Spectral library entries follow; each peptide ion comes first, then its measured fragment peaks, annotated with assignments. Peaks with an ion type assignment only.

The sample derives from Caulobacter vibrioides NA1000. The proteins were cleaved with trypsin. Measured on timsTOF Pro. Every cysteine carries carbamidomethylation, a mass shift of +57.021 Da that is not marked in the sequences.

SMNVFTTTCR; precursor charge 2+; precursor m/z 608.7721
* 316.0943:4 b3-NH3
* 333.1206:25 b3
* 361.1865:4 int(NVF)
* 432.1852:4 b4
* 436.2007:9 y3
* 520.2151:6 y4-NH3
* 537.2424:17 y4
* 638.2901:48 y5
* 785.3589:100 y6
* 998.4708:27 y8
Confidence: near certain, 99%

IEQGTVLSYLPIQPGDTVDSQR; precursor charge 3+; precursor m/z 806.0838
* 211.1421:4 int(LP)
* 339.1996:17 int(PIQ)
* 371.1906:4 b3
* 416.1749:2 int(EQGT)
* 461.2371:3 int(SYLP)
* 479.2259:4 y9-NH3^2
* 529.2511:2 b5
* 542.7523:11 y10-H2O^2
* 551.7622:11 y10^2
* 604.2975:3 y5
* 628.3318:15 b6
* 656.8253:28 y12^2
* 705.3419:2 y6
* 741.4164:14 b7
* 810.4304:8 b8-H2O
* 820.3702:8 y7
* 828.4451:8 b8
* 838.4091:3 y15^2
* 894.9660:7 y16^2
* 973.4960:16 b9-H2O
* 974.4515:100 y9
* 991.5002:11 b9
* 1102.5137:2 y10
* 1104.5909:27 b10
* 1201.6487:13 b11
* 1294.6295:15 y12-H2O
* 1312.6516:2 y12
* 1314.7333:9 b12
* 1425.7319:15 y13
Confidence: near certain, 99%

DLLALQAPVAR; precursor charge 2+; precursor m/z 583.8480
* 229.1160:5 b2
* 342.2000:45 b3
* 377.7309:7 y7^2
* 385.2453:6 a4
* 413.2377:43 b4
* 425.2483:9 y4-NH3
* 442.2716:34 y4
* 469.7920:8 y9^2
* 508.3080:6 b5-H2O
* 513.3121:88 y5
* 624.3525:7 y6-NH3
* 641.3688:98 y6
* 654.3723:5 b6
* 754.4507:100 y7
* 822.4715:9 b8
* 825.4951:86 y8
* 938.5809:39 y9
Confidence: near certain, 99%

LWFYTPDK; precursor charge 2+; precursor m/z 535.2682
* 272.1737:8 a2
* 300.1696:7 b2
* 312.1540:3 y5^2
* 334.1548:3 int(WF)
* 442.2302:6 y4-H2O
* 460.2392:13 y4
* 470.2108:3 y7-NH3^2
* 623.3019:33 y5
* 752.3610:7 y6-H2O
* 770.3717:100 y6
* 956.4479:27 y7
Confidence: near certain, 99%

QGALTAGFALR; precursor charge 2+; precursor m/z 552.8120
* 242.1482:4 int(GAL)
* 257.1211:7 b3
* 288.2021:19 y2
* 342.2101:7 y3-NH3
* 352.1988:5 b4-H2O
* 359.2376:14 y3
* 370.2041:6 b4
* 415.7453:4 y8-H2O^2
* 454.2235:15 b5-NH3
* 506.3062:10 y4
* 563.3281:62 y5
* 634.3660:88 y6
* 735.4133:100 y7
* 848.4954:53 y8
* 919.5391:16 y9
* 976.5624:15 y10
Confidence: near certain, 99%